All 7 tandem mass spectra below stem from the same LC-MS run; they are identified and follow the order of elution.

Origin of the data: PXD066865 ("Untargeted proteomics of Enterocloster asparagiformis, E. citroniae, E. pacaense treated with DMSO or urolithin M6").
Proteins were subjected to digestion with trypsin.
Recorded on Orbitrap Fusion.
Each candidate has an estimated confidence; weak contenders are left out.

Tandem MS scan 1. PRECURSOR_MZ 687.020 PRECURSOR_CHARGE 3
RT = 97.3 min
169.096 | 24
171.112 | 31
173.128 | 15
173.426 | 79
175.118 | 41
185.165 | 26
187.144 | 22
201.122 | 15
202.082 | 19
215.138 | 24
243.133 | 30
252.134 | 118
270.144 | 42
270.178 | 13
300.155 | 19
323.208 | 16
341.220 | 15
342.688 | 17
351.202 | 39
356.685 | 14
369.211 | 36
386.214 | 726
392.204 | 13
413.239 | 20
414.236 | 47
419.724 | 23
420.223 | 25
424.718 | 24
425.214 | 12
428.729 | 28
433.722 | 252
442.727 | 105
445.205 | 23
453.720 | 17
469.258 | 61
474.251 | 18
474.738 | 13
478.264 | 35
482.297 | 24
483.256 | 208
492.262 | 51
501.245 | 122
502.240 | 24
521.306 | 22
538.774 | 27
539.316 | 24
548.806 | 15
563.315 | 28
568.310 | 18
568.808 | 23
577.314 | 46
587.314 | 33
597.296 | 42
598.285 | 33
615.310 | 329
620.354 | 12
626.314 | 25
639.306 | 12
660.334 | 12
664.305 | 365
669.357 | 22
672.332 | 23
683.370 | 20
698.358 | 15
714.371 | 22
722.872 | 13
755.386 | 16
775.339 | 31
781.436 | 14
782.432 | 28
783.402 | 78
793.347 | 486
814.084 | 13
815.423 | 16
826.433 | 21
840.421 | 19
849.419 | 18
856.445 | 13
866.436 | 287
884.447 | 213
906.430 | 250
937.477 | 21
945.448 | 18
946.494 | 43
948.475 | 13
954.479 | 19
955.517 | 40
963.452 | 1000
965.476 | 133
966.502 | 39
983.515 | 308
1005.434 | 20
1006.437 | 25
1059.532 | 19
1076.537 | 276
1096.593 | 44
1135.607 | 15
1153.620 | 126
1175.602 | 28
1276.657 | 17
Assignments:
m/z 963.452: y8
m/z 386.214: y3
m/z 793.347: y6
m/z 664.305: y5
m/z 615.310: b6
m/z 983.515: b10
m/z 866.436: b9-H2O
m/z 1076.537: y9
m/z 433.722: b9-H2O^2
m/z 906.430: y7
m/z 884.447: b9
m/z 483.256: b10-H2O^2
m/z 1153.620: b12
m/z 501.245: y4
m/z 252.134: internal PAT-H2O
m/z 442.727: b9^2
m/z 783.402: b8
m/z 492.262: b10^2
m/z 414.236: internal KDGI
m/z 577.314: b12^2
m/z 1096.593: b11
m/z 597.296: b6-H2O
m/z 270.144: internal PAT
m/z 175.118: y1
m/z 955.517: a10
m/z 369.211: internal PATV
m/z 598.285: b6-NH3
m/z 587.314: a6
m/z 775.339: y6-H2O
m/z 171.112: internal GI
m/z 243.133: internal IE
m/z 1175.602: y10
m/z 538.774: y9^2
m/z 215.138: internal IE-CO
m/z 169.096: internal PA
m/z 539.316: internal PATVIG
m/z 482.297: internal PATVI
m/z 445.205: b4
m/z 568.808: b12-H2O^2 isotope
m/z 413.239: internal IGIE
m/z 202.082: b2
m/z 300.155: internal GIE
m/z 568.310: b12-H2O^2
m/z 945.448: y8-H2O
m/z 1276.657: y11
m/z 453.720: y7^2
m/z 548.806: b11^2
m/z 1135.607: b12-H2O
m/z 173.128: internal TV-CO
m/z 201.122: internal TV
m/z 356.685: b7^2
m/z 856.445: y16-H2O^2
m/z 722.872: y13^2
m/z 392.204: b8^2
Likeliest peptide: NSKDGIPATVIGIEYDPNR (confidence 99%)
PTMs: none; Measured neutral mass: 2058.038 Da

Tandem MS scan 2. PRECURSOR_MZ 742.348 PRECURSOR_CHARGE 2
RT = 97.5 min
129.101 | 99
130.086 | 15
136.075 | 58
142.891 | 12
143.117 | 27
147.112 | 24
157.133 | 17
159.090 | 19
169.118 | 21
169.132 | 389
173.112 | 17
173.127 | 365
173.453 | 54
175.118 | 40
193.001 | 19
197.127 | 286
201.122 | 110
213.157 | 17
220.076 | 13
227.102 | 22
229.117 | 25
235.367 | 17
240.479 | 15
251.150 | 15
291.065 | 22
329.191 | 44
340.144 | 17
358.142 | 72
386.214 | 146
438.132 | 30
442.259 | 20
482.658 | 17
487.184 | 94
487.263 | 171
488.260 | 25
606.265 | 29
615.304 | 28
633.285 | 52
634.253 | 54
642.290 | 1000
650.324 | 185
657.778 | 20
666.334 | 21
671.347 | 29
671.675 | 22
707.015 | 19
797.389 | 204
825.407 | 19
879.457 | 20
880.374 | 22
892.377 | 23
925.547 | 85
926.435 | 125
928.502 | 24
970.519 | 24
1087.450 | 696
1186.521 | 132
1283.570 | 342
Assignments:
m/z 642.290: y11^2
m/z 1087.450: y9
m/z 169.132: internal VP-CO
m/z 173.127: a2
m/z 1283.570: y11
m/z 197.127: internal VP
m/z 797.389: y7
m/z 650.324: y6
m/z 487.263: y5
m/z 386.214: y4
m/z 1186.521: y10
m/z 926.435: y8
m/z 201.122: b2
m/z 487.184: internal PVC[+58.0055]E
m/z 358.142: internal PVC[+58.0055]
m/z 136.075: imm. Y
m/z 634.253: internal PVC[+58.0055]EF
m/z 633.285: y11-H2O^2
m/z 329.191: y3
m/z 175.118: y1
m/z 438.132: internal C[+58.0055]EF
m/z 291.065: internal C[+58.0055]E
Likeliest peptide: TVPVC[+58.0055]EFYTGPGR (confidence 90%)
Measured neutral mass: 1482.681 Da

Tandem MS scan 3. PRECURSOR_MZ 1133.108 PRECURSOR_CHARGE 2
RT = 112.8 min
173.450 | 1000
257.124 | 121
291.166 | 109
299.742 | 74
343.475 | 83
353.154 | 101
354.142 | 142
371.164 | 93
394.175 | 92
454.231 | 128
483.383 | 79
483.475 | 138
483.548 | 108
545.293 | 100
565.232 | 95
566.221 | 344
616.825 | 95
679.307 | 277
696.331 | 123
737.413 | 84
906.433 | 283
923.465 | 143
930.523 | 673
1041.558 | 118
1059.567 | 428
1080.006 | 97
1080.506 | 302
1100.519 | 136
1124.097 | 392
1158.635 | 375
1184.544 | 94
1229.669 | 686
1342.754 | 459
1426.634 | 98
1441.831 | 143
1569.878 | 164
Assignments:
m/z 1229.669: y13
m/z 930.523: y10
m/z 1342.754: y14
m/z 1059.567: y11
m/z 1124.097: parent-H2O^2
m/z 1158.635: y12
m/z 566.221: b5-NH3
m/z 906.433: b8-NH3
m/z 679.307: b6-NH3
m/z 1569.878: y16
m/z 923.465: b8
m/z 1441.831: y15
m/z 354.142: b3-NH3
m/z 454.231: internal PDIQ
m/z 696.331: b6
m/z 257.124: b2
m/z 1041.558: y11-H2O
m/z 291.166: y3
m/z 353.154: b3-H2O
m/z 565.232: b5-H2O
m/z 371.164: b3
Likeliest peptide: QQNPDIQVIAVEPATSAVLSGK (confidence 90%)
PTMs: none; Measured neutral mass: 2264.201 Da

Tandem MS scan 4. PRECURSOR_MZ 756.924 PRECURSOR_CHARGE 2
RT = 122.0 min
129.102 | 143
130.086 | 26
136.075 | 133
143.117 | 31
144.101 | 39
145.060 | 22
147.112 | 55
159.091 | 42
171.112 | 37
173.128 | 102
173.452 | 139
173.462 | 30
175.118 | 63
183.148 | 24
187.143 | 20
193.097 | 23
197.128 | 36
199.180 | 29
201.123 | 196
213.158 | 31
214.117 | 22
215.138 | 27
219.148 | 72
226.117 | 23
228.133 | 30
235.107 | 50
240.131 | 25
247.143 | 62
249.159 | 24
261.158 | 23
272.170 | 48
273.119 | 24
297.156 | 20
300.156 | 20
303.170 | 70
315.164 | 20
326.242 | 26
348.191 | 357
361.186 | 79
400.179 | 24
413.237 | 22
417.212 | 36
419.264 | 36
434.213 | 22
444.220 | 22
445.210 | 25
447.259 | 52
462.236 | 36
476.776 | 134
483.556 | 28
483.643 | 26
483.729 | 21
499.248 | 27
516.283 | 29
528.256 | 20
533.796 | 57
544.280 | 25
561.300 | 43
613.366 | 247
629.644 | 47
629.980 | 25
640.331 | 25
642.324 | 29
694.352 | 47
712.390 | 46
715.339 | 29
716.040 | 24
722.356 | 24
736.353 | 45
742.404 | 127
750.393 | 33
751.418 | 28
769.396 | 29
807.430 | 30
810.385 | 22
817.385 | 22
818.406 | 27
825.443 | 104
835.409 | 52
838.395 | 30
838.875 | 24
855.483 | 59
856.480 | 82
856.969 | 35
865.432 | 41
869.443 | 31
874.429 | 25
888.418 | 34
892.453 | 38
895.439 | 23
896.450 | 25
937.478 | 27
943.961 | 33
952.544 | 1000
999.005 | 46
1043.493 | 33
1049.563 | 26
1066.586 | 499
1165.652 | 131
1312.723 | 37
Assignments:
m/z 952.544: y8
m/z 1066.586: y9
m/z 348.191: b3
m/z 613.366: y5
m/z 201.123: b2
m/z 476.776: y8^2
m/z 1165.652: y10
m/z 742.404: y6
m/z 173.128: a2
m/z 361.186: internal FVN
m/z 219.148: internal FV-CO
m/z 175.118: y1
m/z 247.143: internal FV
m/z 855.483: y7
m/z 533.796: y9^2
m/z 447.259: b4
m/z 561.300: b5
m/z 1312.723: y11
m/z 419.264: a4
m/z 213.158: internal LV
m/z 1049.563: y9-NH3
m/z 544.280: b5-NH3
m/z 261.158: internal LF
m/z 214.117: internal VN
Likeliest peptide: SLFVNPIEPELVR (confidence 99%)
PTMs: none; Measured neutral mass: 1511.833 Da

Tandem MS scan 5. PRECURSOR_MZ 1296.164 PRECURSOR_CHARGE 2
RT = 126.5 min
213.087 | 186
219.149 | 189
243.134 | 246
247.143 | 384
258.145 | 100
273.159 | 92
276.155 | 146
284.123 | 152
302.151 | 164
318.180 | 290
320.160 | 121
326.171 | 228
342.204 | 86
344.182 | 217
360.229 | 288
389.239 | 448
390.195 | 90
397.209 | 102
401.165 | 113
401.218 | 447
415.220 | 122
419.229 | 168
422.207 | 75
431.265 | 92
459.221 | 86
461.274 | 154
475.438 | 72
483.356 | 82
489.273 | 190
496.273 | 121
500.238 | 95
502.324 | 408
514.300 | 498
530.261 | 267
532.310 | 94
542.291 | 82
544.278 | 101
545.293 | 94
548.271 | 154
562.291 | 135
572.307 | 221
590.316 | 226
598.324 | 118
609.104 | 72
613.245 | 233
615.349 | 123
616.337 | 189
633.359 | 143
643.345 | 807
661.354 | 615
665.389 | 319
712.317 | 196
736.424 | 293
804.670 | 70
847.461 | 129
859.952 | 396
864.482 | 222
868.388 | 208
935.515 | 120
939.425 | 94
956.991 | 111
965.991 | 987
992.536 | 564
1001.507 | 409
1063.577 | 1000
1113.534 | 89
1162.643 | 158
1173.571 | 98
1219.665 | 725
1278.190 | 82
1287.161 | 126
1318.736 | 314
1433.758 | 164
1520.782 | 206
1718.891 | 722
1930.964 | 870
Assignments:
m/z 1063.577: y10
m/z 965.991: y19^2
m/z 1930.964: y19
m/z 643.345: b6-H2O
m/z 1219.665: y12
m/z 1718.891: y17
m/z 661.354: b6
m/z 992.536: y9
m/z 389.239: y3
m/z 1001.507: y20^2
m/z 502.324: y4
m/z 859.952: y17^2
m/z 247.143: b2
m/z 665.389: y5
m/z 1318.736: y13
m/z 736.424: y6
m/z 360.229: b3
m/z 243.134: internal LE
m/z 613.245: internal PDPTSD
m/z 326.171: internal LET-H2O
m/z 590.316: b5
m/z 864.482: y7
m/z 572.307: b5-H2O
m/z 344.182: internal LET
m/z 1520.782: y15
m/z 489.273: b4
m/z 219.149: a2
m/z 213.087: internal PD
m/z 1433.758: y14
m/z 1162.643: y11
m/z 461.274: a4
m/z 284.123: internal APD
m/z 276.155: y2
m/z 633.359: a6
m/z 847.461: y7-NH3
m/z 1287.161: parent-H2O^2
m/z 415.220: internal LETA
m/z 935.515: y8
m/z 401.165: internal DPTS
m/z 956.991: y19-H2O^2
m/z 258.145: y2-H2O
m/z 342.204: internal VLE
Likeliest peptide: FVLETAPDPTSDVGVAGAQAYILEK (confidence 99%)
PTMs: none; Measured neutral mass: 2590.313 Da

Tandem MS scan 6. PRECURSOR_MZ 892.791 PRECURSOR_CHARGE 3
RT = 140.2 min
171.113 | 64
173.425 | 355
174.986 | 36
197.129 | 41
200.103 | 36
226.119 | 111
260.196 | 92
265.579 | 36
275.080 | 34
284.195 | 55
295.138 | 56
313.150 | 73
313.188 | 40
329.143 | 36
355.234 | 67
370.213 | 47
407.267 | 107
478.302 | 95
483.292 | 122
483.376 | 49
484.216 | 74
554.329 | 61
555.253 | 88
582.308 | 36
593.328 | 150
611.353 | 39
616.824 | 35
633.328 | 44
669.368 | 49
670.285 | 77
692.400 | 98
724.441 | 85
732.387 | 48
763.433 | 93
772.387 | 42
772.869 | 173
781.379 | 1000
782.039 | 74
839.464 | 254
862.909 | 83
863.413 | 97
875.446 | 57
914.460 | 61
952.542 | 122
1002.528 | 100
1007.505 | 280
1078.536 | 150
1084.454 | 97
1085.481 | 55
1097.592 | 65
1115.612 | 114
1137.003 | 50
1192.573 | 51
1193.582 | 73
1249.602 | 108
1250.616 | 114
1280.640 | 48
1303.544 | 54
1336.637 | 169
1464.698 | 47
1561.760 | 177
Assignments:
m/z 781.379: y16^2
m/z 1007.505: y9
m/z 839.464: b9
m/z 1561.760: y16
m/z 772.869: y16-NH3^2
m/z 1336.637: y13
m/z 1078.536: y10
m/z 593.328: y5
m/z 483.292: b5
m/z 952.542: b10
m/z 1250.616: y12 isotope
m/z 1115.612: b11
m/z 226.119: internal PGA
m/z 1249.602: y12
m/z 407.267: y3
m/z 692.400: y6
m/z 863.413: y17^2 isotope
m/z 478.302: y4
m/z 763.433: y7
m/z 260.196: y2
m/z 724.441: b8
m/z 862.909: y17^2
m/z 484.216: internal PGASGN
m/z 1193.582: y11 isotope
m/z 313.150: internal PGAS
m/z 355.234: b4
m/z 1097.592: b11-H2O
m/z 171.113: b2
m/z 554.329: b6
m/z 875.446: y8-NH3
m/z 284.195: b3
m/z 1192.573: y11
m/z 1280.640: y26-NH3^2
m/z 1464.698: y15
m/z 313.188: internal LAQ
m/z 611.353: b7
m/z 200.103: internal AQ
Likeliest peptide: VALAQAGIDLYPGASGNADEAVDAFLK (confidence 99%)
PTMs: none; Measured neutral mass: 2675.351 Da

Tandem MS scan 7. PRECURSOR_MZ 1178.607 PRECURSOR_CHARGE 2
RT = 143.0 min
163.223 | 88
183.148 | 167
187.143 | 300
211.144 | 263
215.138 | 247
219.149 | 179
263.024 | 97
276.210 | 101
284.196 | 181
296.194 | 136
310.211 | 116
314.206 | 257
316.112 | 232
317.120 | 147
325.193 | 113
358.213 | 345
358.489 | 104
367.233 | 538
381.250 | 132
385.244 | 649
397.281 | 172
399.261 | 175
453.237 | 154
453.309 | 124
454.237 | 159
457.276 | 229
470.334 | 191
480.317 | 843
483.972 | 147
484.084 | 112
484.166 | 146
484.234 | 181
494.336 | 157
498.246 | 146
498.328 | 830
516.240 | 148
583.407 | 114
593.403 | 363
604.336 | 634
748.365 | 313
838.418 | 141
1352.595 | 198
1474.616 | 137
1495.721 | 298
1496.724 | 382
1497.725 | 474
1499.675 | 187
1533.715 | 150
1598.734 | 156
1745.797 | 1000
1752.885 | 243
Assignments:
m/z 1745.797: y15
m/z 480.317: b5-H2O
m/z 498.328: b5
m/z 385.244: b4
m/z 604.336: y5
m/z 367.233: b4-H2O
m/z 593.403: b6-H2O
m/z 358.213: internal PLF
m/z 187.143: a2
m/z 211.144: internal LP
m/z 314.206: b3
m/z 215.138: b2
m/z 1752.885: b16
m/z 470.334: a5
m/z 284.196: internal IVA
m/z 397.281: internal IVAL
m/z 183.148: internal LP-CO
m/z 1533.715: y13
m/z 296.194: b3-H2O
Likeliest peptide: TIVALLPDSGDRYYSTPLFVE (confidence 90%)
PTMs: none; Measured neutral mass: 2355.199 Da